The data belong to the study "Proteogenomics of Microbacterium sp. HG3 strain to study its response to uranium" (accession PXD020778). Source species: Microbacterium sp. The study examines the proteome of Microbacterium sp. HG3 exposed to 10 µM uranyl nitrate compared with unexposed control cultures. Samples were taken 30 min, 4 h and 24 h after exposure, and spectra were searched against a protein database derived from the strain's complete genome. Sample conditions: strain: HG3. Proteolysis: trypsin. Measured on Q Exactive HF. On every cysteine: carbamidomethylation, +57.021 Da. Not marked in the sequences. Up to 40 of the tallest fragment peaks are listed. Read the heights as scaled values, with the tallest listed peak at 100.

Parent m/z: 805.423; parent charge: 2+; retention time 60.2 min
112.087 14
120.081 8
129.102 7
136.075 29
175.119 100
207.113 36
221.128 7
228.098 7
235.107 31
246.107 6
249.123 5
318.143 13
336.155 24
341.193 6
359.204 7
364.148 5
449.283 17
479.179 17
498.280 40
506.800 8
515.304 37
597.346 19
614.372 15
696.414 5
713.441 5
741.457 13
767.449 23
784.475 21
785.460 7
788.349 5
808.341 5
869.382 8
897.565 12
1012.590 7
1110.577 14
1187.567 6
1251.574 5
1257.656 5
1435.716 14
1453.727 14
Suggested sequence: AYTFDDIAVVPSRR (high, 99%)
Explained intensity: 86%; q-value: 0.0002
Fragment matches: y1 (175.12), y4 (515.30), y5 (614.37), y6 (713.44), y7 (784.48), y8 (897.57), y8++ (449.28), y9 (1012.59), y9++ (506.80), b2 (235.11), b3 (336.16), b13 (1435.72), y4-NH3 (498.28), y5-NH3 (597.35), y6-NH3 (696.41), y7-NH3 (767.45), y10-NH3 (1110.58), y11-NH3 (1257.66), b3-H2O (318.14), b7-H2O (808.34), a2 (207.11), TF-CO internal (221.13), TF internal (249.12), PSR internal (341.19), TFD internal (364.15), TFDD internal (479.18), imm(R-NH3) (112.09), imm(F) (120.08), imm(Y) (136.08)